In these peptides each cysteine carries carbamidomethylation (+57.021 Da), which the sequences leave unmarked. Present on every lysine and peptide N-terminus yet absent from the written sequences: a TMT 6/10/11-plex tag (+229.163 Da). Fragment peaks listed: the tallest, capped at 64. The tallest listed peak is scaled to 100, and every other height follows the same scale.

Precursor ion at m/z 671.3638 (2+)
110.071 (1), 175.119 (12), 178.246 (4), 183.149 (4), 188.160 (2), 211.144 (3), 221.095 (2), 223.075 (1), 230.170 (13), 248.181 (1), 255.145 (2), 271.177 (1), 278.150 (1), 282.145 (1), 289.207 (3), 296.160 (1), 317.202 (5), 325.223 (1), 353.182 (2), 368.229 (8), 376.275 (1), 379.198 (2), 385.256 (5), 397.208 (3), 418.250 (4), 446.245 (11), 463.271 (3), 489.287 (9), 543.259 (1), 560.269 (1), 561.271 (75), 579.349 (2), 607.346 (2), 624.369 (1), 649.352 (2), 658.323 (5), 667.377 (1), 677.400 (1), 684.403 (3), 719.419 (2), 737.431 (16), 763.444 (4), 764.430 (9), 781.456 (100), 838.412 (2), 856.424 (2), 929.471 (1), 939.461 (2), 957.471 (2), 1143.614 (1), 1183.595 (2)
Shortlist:
#1 SEDPPTTPIR: high
Modified residues: only the fixed ones; Monoisotopic mass: 1340.7139 Da; Error: -0.6 ppm; Bond coverage: 7 of 9; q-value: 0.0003; From protein: TP53-binding protein 1 (TP53BP1, Q12888)
Peak annotations: 175.119: y1, 183.149: internal PI-CO, 211.144: internal PI, 230.170: intact tag, 271.177: y2-NH3, 278.150: internal PPT-H2O, 289.207: a1, 296.160: internal PPT, 317.202: b1, 368.229: y3-NH3, 385.256: y3, 397.208: internal PPTT, 418.250: a2, 446.245: b2, 543.259: b3-H2O, 561.271: b3, 607.346: internal PPTTPI, 658.323: b4, 667.377: y6-NH3, 684.403: y6, 763.444: y7-H2O, 764.430: y7-NH3, 781.456: y7, 838.412: b6-H2O, 856.424: b6, 929.471: a7, 939.461: b7-H2O, 957.471: b7

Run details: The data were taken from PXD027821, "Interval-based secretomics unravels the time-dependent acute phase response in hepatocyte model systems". The sample comes from Homo sapiens. Sample conditions: material: secretome (cell culture supernatant). The proteins were cleaved with trypsin. Instrument of acquisition: Q Exactive.